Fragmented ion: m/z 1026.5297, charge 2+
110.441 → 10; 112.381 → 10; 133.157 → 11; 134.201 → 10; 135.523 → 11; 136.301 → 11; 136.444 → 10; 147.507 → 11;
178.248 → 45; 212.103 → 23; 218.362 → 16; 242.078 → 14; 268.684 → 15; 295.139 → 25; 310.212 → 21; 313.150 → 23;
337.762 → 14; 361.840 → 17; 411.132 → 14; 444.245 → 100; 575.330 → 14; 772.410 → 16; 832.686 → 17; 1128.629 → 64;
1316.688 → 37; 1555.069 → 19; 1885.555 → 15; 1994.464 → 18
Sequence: LFPNTYGMPLVEFVPAEK
Confidence: low, 60%
Other candidates: nothing close
Observed mass: 2051.045 Da
Fragment annotation: 444.245 y(4); 1128.629 y(10); 1316.688 y(12) +GM; 295.139 internal PNT-18; 310.212 internal PLV; 313.150 internal PNT

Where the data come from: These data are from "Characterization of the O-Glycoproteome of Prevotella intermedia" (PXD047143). Origin (species): Prevotella intermedia ATCC 25611 = DSM 20706. The sample: strain: ATCC 25611. Cleavage enzyme: trypsin. Note that the instrument was Orbitrap Fusion Lumos.